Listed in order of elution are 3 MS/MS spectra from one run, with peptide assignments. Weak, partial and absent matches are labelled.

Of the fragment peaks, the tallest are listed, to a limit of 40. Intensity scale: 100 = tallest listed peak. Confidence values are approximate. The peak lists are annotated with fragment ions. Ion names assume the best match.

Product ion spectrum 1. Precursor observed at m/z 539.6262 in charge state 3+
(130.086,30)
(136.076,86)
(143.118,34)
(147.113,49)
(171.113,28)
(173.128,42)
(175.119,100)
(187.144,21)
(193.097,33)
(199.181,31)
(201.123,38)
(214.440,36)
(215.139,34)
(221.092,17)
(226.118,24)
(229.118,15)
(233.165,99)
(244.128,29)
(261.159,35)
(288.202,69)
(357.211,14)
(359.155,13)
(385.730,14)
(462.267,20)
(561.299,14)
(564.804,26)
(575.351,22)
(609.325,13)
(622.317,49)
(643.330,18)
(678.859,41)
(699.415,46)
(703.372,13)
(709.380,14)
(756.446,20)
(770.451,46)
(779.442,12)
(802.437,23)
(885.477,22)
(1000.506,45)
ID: no reliable match

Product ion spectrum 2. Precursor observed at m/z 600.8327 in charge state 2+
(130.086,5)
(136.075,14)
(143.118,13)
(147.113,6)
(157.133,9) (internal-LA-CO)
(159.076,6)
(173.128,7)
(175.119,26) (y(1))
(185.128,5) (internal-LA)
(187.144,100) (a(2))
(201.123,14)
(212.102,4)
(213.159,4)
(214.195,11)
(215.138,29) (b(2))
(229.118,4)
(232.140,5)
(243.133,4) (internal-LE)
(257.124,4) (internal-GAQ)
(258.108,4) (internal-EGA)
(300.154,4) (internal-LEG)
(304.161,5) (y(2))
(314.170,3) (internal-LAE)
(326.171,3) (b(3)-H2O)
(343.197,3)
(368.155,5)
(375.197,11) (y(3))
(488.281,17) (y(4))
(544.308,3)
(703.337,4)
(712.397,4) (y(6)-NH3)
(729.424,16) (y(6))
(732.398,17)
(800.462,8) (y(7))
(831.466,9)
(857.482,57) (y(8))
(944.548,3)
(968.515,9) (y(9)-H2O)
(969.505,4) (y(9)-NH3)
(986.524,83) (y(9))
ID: TLEGAQILAER
Posterior probability: 0.99
Also possible: none

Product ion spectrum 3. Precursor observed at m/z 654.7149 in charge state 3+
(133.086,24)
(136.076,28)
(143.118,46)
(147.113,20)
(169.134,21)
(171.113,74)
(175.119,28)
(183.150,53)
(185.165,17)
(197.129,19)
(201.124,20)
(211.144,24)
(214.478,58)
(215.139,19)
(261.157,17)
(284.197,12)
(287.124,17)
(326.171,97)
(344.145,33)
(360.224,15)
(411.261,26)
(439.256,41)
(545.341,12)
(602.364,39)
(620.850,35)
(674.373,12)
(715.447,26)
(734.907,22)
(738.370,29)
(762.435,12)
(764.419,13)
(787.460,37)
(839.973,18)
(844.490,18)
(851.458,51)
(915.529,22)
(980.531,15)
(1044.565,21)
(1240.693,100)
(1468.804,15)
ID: no reliable match

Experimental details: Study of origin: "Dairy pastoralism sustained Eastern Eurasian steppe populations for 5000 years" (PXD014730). The proteins had been digested by trypsin. What were the spectra measured on? Q Exactive.